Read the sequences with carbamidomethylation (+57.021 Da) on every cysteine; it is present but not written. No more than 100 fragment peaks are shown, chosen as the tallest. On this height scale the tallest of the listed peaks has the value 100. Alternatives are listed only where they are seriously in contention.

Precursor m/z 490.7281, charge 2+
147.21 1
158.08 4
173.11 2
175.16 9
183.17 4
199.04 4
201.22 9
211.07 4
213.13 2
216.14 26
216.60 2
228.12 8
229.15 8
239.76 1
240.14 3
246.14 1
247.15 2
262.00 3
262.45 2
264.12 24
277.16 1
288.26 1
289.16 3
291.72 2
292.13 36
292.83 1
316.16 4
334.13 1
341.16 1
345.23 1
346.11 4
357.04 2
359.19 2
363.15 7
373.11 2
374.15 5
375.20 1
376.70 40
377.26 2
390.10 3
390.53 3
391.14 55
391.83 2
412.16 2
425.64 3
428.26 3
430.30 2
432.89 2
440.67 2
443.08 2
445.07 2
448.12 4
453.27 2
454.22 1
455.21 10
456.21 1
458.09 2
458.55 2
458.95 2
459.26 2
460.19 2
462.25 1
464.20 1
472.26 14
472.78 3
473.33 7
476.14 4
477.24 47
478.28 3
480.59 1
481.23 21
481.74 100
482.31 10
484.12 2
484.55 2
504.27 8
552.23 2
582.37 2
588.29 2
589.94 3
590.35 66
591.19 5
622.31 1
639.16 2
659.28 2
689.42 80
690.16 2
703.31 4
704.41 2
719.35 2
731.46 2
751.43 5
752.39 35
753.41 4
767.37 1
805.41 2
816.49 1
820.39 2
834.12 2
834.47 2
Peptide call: CMVISQDK
Certainty: 99%
Bond coverage: 4 of 7; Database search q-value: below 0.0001; From protein: S1 motif domain-containing protein (AB1Y20_011574, A0AB34IJT1); Location: 320-327; Protein's organism: Prymnesium parvum; Precursor neutral mass: 979.442 Da; Order taken from the database: C1-M2, Q6-K8
Fragment matches:
264.12: a2+
292.13: b2+
363.15: a3+
390.10: y3+
391.14: b3+
459.26: y4-H2O+
460.19: y4-NH3+
477.24: y4+
478.28: y4+ isotope
481.74: parent-H2O++
504.27: b4+
590.35: y5+
689.42: y6+

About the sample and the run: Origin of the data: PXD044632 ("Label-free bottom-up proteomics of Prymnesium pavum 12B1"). Taxon: Prymnesium parvum. Digestion enzyme: trypsin. The instrument was Orbitrap Fusion, and the fragmentation method was CID. Fragment tolerance: 0.5 m/z.